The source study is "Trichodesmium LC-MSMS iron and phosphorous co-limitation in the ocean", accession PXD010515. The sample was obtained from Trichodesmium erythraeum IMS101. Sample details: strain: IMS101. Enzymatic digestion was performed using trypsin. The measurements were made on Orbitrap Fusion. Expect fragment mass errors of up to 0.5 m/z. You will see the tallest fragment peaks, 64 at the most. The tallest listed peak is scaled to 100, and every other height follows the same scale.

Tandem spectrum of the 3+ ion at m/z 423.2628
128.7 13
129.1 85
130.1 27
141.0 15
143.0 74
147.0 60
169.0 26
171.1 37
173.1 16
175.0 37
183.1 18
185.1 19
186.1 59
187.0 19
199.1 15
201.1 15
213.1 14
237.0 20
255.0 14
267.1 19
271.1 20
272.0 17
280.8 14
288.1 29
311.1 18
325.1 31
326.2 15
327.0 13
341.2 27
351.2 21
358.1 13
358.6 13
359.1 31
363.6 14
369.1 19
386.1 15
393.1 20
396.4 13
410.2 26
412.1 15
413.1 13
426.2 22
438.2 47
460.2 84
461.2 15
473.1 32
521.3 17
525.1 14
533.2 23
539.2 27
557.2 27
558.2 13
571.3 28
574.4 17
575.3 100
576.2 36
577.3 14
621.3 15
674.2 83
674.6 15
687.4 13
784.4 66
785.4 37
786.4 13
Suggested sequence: GQIGKPLNITVK, 0.99
Theoretical neutral mass: 1266.7660 Da; Explained intensity: 29%; Bond coverage: 6 of 11; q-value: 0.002; Source protein: Peptidase S1 and S6, chymotrypsin/Hap (Tery_4416, Q10WH0); Residues: 380-391; Measured neutral mass: 1266.767 Da
Explained peaks:
* 129.1 = y1-H2O
* 147.0 = y1
* 169.0 = b2-NH3
* 186.1 = b2
* 271.1 = a3
* 460.2 = y4
* 557.2 = y5-NH3
* 558.2 = y5-NH3 iso1
* 574.4 = y5
* 687.4 = y6
* 784.4 = y7
* 785.4 = y7 iso1